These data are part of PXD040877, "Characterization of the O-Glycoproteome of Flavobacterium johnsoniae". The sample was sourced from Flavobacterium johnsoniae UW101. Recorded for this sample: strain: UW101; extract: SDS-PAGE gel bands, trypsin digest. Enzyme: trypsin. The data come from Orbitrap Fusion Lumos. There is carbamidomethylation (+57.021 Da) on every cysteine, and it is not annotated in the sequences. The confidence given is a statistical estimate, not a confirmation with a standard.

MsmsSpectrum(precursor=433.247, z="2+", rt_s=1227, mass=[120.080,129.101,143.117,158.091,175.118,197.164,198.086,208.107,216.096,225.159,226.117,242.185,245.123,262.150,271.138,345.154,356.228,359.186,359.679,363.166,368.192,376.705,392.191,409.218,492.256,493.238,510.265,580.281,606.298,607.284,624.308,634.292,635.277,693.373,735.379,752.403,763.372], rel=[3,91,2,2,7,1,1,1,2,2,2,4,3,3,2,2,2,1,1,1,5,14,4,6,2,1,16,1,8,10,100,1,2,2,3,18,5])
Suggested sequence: IKNTFSR (confidence 0.99)
PTMs: none
Bond coverage: 6 of 6
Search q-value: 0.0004
Protein match: Alpha-2-macroglobulin domain protein (Fjoh_1529, A5FJR3)
Marked peaks: Imm-F = 120.080, y1-NH3 = 158.091, y1 = 175.118, int NT-H2O = 198.086, int NT = 216.096, b2-NH3 = 225.159, b2 = 242.185, y2-NH3 = 245.123, y2 = 262.150, int NTF-H2O = 345.154, b3 = 356.228, int NTF = 363.166, y6-NH3++ = 368.192, y6++ = 376.705, y3-NH3 = 392.191, y3 = 409.218, y4-H2O = 492.256, y4-NH3 = 493.238, y4 = 510.265, y5-H2O = 606.298, y5-NH3 = 607.284, y5 = 624.308, y6-NH3 = 735.379, y6 = 752.403